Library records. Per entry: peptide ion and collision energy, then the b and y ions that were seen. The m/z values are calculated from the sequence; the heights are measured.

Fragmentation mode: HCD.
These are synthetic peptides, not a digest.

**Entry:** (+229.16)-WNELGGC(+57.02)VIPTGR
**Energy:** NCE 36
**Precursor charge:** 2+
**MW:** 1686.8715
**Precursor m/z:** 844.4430
m/z  intensity  annotation
175.12  450  y1
232.14  130  y2
333.19  60  y3
416.25  500  b1
430.24  999  y4
530.29  320  b2
543.32  180  y5
642.39  100  y6
659.34  739  b3
772.42  380  b4
802.42  80  y7
829.44  170  b5
859.45  120  y8
886.46  230  b6
916.47  500  y9
1029.55  519  y10
1046.49  669  b7
1145.56  549  b8
1158.59  230  y11
1258.65  360  b9
1272.64  549  y12

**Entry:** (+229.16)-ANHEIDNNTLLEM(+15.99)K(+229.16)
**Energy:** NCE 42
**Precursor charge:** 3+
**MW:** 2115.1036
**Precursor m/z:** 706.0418
m/z  intensity  annotation
262.16  30  y2++
276.66  579  b3++
301.21  90  b1
326.68  10  y3++
341.18  999  b4++
376.28  270  y1
397.72  140  b5++
415.25  350  b2
455.24  250  b6++
512.26  110  b7++
523.31  60  y2
552.31  230  b3
569.28  50  b8++
619.80  10  b9++
652.35  40  y3
681.35  170  b4
765.44  30  y4
794.44  40  b5
909.46  40  b6
1023.51  20  b7

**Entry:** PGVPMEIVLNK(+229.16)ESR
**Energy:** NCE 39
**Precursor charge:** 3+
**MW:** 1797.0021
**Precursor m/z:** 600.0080
m/z  intensity  annotation
155.08  989  b2
175.12  170  y1
254.15  180  b3
262.15  150  y2
351.20  10  b4
374.73  50  y4++
391.19  20  y3
431.75  20  y5++
488.29  60  y6++
537.83  140  y7++
594.37  230  y8++
658.89  290  y9++
724.41  320  y10++
772.94  999  y11++
822.47  50  y12++
850.98  50  y13++
862.49  40  y5
975.58  80  y6
1074.65  60  y7
1187.73  30  y8
1316.77  30  y9

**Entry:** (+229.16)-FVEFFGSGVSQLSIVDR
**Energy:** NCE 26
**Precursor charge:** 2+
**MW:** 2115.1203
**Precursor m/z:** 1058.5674
m/z  intensity  annotation
175.12  999  y1
290.15  70  y2
377.24  529  b1
389.21  140  y3
476.31  539  b2
502.30  80  y4
589.33  170  y5
605.35  729  b3
702.41  100  y6
752.42  529  b4
830.47  90  y7
899.49  470  b5
917.51  270  y8
956.51  210  b6
1016.57  90  y9
1043.54  340  b7
1073.59  210  y10
1100.56  160  b8
1160.63  190  y11
1199.63  300  b9
1217.65  689  y12
1286.66  80  b10
1364.72  480  y13
1414.72  130  b11
1511.79  470  y14
1527.80  140  b12
1614.84  90  b13
1640.83  400  y15
1739.90  280  y16
1942.02  300  b16

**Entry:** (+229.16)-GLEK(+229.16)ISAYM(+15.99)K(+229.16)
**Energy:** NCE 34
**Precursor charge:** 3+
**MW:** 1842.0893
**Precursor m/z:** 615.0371
m/z  intensity  annotation
287.19  154  b1
343.69  19  y3++
376.28  403  y1
400.28  192  b2
443.79  615  b4++
500.33  711  b5++
523.31  135  y2
529.32  327  b3
543.85  903  b6++
579.37  999  b7++
657.90  115  y7++
660.90  480  b8++
686.37  96  y3
722.42  38  y8++
734.42  115  b9++
757.41  96  y4
778.96  38  y9++
886.58  38  b4
957.53  19  y6
999.66  38  b5
1157.73  19  b7
1467.83  77  b9

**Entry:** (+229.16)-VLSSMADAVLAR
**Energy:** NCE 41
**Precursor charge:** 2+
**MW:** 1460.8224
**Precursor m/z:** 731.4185
m/z  intensity  annotation
175.12  509  y1
246.16  90  y2
329.24  480  b1
359.24  60  y3
442.32  200  b2
458.31  40  y4
529.35  999  b3
616.39  240  b4
644.37  50  y6
715.41  50  y7
747.43  180  b5
818.46  70  b6
846.45  50  y8
933.49  539  b7
1004.53  320  b8
1020.51  220  y10
1103.60  110  b9
1133.60  290  y11
1216.68  20  b10

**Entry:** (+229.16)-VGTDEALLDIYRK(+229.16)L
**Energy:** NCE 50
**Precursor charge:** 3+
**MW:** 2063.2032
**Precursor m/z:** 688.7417
m/z  intensity  annotation
132.10  20  y1
323.23  40  y3++
329.24  480  b1
386.26  260  b2
404.77  160  y4++
461.31  230  y5++
487.31  120  b3
489.36  420  y2
602.33  999  b4
731.38  799  b5
802.41  509  b6
808.52  80  y4
915.50  130  b7
921.61  100  y5
1036.64  40  y6
1143.61  100  b9
1149.72  30  y7
1262.80  30  y8
1333.84  20  y9

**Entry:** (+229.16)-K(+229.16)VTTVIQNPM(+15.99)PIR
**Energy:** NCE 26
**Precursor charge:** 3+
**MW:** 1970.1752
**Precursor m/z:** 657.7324
m/z  intensity  annotation
343.75  200  b2++
394.28  200  b3++
444.80  400  b4++
494.33  999  b5++
550.88  599  b6++
614.91  799  b7++
629.34  400  y5
671.93  999  b8++
743.39  200  y6
793.97  400  b10++
871.45  400  y7
984.53  200  y8

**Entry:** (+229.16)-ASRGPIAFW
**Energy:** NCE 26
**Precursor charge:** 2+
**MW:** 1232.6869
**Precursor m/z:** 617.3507
m/z  intensity  annotation
205.10  250  y1
301.21  50  b1
352.17  340  y2
406.25  130  b6++
441.77  360  b7++
515.31  999  b8++
544.34  110  b3
601.36  80  b4
633.34  60  y5
690.36  60  y6
811.50  90  b6
882.54  290  b7
933.49  130  y8
1029.60  190  b8